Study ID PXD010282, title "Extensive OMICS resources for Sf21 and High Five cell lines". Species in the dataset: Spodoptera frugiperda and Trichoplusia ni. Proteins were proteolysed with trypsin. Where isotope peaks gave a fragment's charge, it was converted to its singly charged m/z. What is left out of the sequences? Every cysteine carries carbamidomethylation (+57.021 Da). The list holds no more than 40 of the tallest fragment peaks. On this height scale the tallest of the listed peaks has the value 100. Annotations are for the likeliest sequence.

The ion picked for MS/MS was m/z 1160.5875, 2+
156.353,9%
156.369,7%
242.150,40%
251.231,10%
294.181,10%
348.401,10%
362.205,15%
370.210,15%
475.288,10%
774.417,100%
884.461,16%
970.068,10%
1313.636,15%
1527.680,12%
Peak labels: 242.15 is b2, 362.21 is y4, 370.21 is b3, 475.29 is y5, 774.42 is y8, 884.46 is y9-H2O
Assignment: LQQPITLDVYCSQPMAITGGK
Confidence: fairly high, 90%
Also possible: none found
Mods: only the fixed ones
Elemental formula: C101H166N26O32S2
Monoisotopic mass: 2319.1603 Da
Precursor error: +0.1 ppm
Cleavages seen: 5 of 20
Protein's organism: Trichoplusia ni
Order taken from the database: L1-Q2, P4-Q13, P14-A16, T18-K21